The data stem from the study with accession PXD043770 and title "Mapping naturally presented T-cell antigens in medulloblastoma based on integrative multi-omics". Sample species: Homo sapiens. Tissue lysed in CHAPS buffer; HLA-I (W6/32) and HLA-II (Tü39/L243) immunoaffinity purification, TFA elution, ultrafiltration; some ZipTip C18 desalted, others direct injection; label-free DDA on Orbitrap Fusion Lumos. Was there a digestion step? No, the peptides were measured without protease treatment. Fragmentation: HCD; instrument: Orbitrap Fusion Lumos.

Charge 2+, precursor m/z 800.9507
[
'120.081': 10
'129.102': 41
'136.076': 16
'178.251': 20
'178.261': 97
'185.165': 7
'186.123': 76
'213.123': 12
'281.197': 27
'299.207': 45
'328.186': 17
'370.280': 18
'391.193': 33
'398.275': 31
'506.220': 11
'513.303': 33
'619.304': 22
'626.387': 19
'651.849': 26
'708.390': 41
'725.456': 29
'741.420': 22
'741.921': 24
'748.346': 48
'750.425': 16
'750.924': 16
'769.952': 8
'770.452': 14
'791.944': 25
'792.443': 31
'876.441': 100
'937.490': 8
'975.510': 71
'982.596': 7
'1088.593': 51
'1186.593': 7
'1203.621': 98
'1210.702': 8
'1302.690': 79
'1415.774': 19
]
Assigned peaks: 186.123 [b_2], 281.197 [b_3-H2O], 299.207 [b_3], 328.186 [internal IVD], 370.280 [a_4], 391.193 [y_3], 398.275 [b_4], 506.220 [y_4], 513.303 [b_5], 619.304 [y_5], 626.387 [b_6], 651.849 [y_11^2+], 708.390 [y_12^2+], 725.456 [b_7], 741.420 [b_13^2+], 741.921 [b_13^2+ isotope], 748.346 [y_6], 791.944 [p-H2O^2+], 792.443 [p-H2O^2+ isotope], 876.441 [y_7], 975.510 [y_8], 982.596 [b_9], 1088.593 [y_9], 1186.593 [y_10-NH3], 1203.621 [y_10], 1210.702 [b_11], 1302.690 [y_11], 1415.774 [y_12]
Putative peptide: GKIVDLVKELDRDT
Probability: 0.99
PTMs: none | Elemental formula: C69H121N19O24 | Calculated mass: 1599.8832 Da | Error: +2.3 ppm | Cleavages seen: 11 of 13 | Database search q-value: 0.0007 | Precursor neutral mass: 1599.887 Da